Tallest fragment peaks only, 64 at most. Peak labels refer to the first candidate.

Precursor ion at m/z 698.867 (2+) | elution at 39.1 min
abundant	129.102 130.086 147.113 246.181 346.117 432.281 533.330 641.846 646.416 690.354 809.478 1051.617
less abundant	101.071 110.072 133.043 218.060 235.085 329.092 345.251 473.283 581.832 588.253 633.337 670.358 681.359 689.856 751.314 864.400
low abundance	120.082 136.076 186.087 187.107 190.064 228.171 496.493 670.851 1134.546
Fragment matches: y1 +K = 147.113, y2 +V = 246.181, y3 +V = 345.251, y4 +S = 432.281, y5 +T = 533.330, y6 +L = 646.416, y7 +Y = 809.478, y8 +K(+114.04) = 1051.617, b2 +C(+57.02)G = 218.060, b3 +Q = 346.117, b4 +K(+114.04) = 588.253, b5 +Y = 751.314, b6 +L = 864.400, y1-H2O = 129.102, y1-NH3 = 130.086, y2-H2O = 228.171, y9-NH3++ = 581.832, b3-NH3 = 329.092, b9-NH3 = 1134.546, a1 = 133.043, a2 = 190.064, precursor-H2O++ = 689.856, precursor-NH3++ = 690.354, internal GQ = 186.087, internal SV = 187.107, imm. Q = 101.071, imm. Y = 136.076
Suggested sequence: C(+57.02)GQK(+114.04)YLTSVVK [99%]
Modified residues: carbamidomethylation on C1 and a diglycine remnant of ubiquitin on K4
Elemental formula: C60H101N17O19S
Matched intensity: 85%
Bonds covered: 9 of 10
Source protein: Cytochrome b-245 light chain (Cyba, Q61462)
Location: 68-78
Taxon: Mus musculus
Residues whose order the peaks leave open: C1-G2

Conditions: Species sampled: Mus musculus. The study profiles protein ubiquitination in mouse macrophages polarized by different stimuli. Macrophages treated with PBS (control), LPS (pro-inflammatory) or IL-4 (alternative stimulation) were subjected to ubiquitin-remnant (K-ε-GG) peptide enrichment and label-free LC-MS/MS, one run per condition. Conditions of this sample: material: macrophages; treatment: lipopolysaccharide; extract: K-ε-GG ubiquitin remnant peptide enrichment. Cleavage enzyme: trypsin. The instrument in this experiment was Q Exactive; ions were fragmented by HCD.